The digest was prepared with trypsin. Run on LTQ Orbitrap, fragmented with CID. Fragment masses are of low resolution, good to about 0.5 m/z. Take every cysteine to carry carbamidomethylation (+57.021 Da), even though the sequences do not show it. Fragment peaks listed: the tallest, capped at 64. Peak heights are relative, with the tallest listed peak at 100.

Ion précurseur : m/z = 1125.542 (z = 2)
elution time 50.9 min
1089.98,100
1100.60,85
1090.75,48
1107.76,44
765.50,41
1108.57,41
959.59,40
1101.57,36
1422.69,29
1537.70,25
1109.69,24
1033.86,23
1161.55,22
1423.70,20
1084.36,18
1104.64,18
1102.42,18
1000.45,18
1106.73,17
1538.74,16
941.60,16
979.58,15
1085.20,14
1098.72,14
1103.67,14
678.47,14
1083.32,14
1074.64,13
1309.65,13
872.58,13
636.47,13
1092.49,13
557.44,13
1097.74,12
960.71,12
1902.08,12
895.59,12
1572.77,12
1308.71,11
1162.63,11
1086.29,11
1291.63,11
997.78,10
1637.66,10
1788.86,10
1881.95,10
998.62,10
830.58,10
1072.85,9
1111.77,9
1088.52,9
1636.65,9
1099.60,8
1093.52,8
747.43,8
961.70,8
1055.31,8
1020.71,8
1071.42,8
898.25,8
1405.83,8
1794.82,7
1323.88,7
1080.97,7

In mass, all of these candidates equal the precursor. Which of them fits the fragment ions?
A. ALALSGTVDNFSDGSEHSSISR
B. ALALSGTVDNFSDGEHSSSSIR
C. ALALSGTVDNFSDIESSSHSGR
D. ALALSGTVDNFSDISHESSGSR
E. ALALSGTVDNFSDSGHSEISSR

The answer is E, ALALSGTVDNFSDSGHSEISSR.

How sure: 0.99
Peak labels: 678.47 y6 | 872.58 y8 | 959.59 y9 | 1074.64 y10 | 1161.55 y11 | 1308.71 y12 | 1422.69 y13 | 1537.70 y14 | 1636.65 y15 | 1794.82 y17 | 898.25 y17(2+) | 1881.95 y18 | 941.60 y18(2+) | 1089.98 y21(2+) | 1291.63 b13 | 1572.77 b16 | 830.58 b17(2+) | 1788.86 b18 | 1902.08 b19 | 1405.83 y13-NH3 | 1080.97 y21-H2O(2+) | 1071.42 b11-H2O | 960.71 y9 13C | 1162.63 y11 13C | 1423.70 y13 13C | 1538.74 y14 13C | 1637.66 y15 13C